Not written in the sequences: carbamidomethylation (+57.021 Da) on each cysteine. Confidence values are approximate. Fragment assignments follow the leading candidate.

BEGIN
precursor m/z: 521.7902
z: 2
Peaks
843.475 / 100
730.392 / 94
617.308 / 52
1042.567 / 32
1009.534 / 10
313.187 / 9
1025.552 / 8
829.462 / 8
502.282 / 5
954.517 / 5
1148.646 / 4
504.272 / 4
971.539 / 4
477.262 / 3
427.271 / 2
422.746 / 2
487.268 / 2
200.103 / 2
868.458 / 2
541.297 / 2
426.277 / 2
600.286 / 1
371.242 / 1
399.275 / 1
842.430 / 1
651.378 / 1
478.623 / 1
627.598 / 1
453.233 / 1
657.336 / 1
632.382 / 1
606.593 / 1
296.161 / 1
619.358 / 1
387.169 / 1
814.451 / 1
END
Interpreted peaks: none
Leading candidate: no peptide assigned
Measured neutral mass: 1041.566 Da

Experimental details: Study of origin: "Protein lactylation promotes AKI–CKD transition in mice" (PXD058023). The sample was prepared from Mus musculus. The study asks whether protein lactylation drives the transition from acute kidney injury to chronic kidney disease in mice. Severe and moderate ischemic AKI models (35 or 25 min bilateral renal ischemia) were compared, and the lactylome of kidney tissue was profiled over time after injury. Sample conditions: material: kidney. Proteolysis: trypsin. The instrument in this experiment was timsTOF Pro. Peaks come from MaxQuant's processed lists, in which most multiply charged fragments are given as 1+.